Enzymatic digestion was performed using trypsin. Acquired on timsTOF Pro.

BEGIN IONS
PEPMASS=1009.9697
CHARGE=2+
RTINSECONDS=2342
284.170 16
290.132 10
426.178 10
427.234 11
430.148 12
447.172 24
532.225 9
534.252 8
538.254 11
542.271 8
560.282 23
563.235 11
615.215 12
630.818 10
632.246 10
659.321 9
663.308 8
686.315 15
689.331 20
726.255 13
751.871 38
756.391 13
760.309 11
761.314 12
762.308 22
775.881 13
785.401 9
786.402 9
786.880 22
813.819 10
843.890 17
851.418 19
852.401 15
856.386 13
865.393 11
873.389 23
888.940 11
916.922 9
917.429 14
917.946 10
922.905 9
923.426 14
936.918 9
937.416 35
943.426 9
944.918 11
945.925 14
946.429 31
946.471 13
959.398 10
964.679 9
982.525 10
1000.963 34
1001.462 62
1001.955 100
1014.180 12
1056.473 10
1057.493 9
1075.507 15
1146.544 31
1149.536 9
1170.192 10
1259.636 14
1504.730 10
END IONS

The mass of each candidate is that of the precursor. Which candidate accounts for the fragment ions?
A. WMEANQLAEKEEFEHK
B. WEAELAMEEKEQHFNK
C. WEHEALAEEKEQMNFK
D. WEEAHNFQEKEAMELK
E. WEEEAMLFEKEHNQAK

Choose A, WMEANQLAEKEEFEHK. The b and y ion matches total 16 for A, 3 for B, 3 for C, 3 for D and 3 for E.

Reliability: confident
Annotation: 284.17 (y2), 290.13 (a2), 427.23 (internal ANQL), 447.17 (b3), 538.25 (y8^2), 542.27 (y4-H2O), 560.28 (y4), 615.22 (b5-NH3), 632.25 (b5), 689.33 (y5), 760.31 (b6), 786.88 (y13^2), 851.42 (y14^2), 873.39 (b7), 916.92 (y15^2), 917.43 (y15^2+i), 936.92 (b15^2), 946.47 (y7), 1000.96 (precursor-H2O^2), 1001.46 (precursor-NH3^2), 1001.96 (precursor-NH3^2+i), 1057.49 (y8-H2O), 1075.51 (y8), 1146.54 (y9), 1259.64 (y10)